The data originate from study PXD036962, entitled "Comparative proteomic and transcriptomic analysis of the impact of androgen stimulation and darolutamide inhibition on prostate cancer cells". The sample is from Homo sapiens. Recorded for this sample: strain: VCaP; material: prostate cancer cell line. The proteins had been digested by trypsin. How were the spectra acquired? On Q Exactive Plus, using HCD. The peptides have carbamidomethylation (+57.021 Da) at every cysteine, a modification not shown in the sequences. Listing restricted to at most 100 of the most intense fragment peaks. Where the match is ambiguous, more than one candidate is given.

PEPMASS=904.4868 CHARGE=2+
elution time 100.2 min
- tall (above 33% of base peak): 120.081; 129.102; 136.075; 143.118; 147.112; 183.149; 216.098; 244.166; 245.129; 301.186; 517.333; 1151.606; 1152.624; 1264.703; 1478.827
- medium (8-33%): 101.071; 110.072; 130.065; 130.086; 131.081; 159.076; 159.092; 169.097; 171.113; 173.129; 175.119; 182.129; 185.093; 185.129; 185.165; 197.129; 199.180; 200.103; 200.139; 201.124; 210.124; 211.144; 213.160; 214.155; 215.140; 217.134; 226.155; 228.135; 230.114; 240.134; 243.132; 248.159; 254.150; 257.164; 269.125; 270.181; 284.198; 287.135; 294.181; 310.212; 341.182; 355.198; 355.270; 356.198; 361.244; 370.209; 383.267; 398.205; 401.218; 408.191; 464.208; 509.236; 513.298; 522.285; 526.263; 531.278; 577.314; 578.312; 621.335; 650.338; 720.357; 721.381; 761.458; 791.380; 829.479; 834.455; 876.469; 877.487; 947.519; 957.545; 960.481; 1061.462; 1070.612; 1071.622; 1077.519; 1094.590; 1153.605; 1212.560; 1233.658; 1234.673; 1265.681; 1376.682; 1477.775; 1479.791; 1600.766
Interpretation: GSLGTQIGFADLMGVLTK
Est. probability: 99%
Calculated monoisotopic mass: 1806.9550 Da | Precursor mass error: +2.3 ppm | Matched intensity: 27% | Bond coverage: 9 of 17 | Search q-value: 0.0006 | From protein: Protein fem-1 homolog A (FEM1A, Q9BSK4) | Position in protein: 453-470
Identified fragments: 120.081 (Imm-F) | 1151.606 (y11+) | 129.102 (y1-H2O+) | 517.333 (y5+) | 147.112 (y1+) | 1264.703 (y12+) | 947.519 (y9+) | 361.244 (y3+) | 101.071 (Imm-Q) | 270.181 (internal GVL) | 526.263 (b6-H2O+) | 248.159 (y2+) | 761.458 (y7+) | 240.134 (b3-H2O+) | 398.205 (b5-H2O+) | 269.125 (internal GTQ-H2O) | 1094.590 (y10+) | 401.218 (internal LMGV) | 130.086 (y1-NH3+) | 287.135 (internal GTQ)